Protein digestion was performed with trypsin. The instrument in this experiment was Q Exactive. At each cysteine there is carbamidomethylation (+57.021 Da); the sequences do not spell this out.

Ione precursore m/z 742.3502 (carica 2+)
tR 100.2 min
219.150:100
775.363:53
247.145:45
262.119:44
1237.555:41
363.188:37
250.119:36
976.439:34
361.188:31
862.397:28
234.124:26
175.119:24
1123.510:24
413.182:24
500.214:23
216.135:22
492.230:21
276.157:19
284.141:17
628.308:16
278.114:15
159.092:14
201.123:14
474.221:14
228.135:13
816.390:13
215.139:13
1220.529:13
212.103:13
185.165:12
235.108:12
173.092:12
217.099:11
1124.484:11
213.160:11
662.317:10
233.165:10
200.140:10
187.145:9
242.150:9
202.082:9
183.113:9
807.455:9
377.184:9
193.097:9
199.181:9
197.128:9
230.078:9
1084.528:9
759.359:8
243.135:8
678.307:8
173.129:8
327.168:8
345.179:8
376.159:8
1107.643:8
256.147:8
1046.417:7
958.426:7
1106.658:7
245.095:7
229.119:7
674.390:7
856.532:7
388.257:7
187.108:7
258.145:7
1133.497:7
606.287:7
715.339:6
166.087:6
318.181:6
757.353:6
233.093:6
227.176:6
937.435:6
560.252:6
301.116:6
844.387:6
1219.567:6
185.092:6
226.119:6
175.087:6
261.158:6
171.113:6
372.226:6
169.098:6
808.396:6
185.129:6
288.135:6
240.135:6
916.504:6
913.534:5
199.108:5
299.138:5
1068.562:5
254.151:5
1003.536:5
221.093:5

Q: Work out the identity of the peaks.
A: 276.157 is y2; 363.188 is y3; 492.230 is y4; 678.307 is y5; 775.363 is y6; 862.397 is y7; 976.439 is y8; 1123.510 is y9; 1237.555 is y10; 247.145 is b2; 361.188 is b3; 258.145 is y2-H2O; 345.179 is y3-H2O; 474.221 is y4-H2O; 757.353 is y6-H2O; 844.387 is y7-H2O; 958.426 is y8-H2O; 1220.529 is y10-NH3; 219.150 is a2; 299.138 is internal NSP; 376.159 is internal NFN; 413.182 is internal PWE; 500.214 is internal SPWE; 628.308 is internal PWESK; 159.092 is W immonium

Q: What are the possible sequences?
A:
1. VFNFNSPWESKE - very high, 99%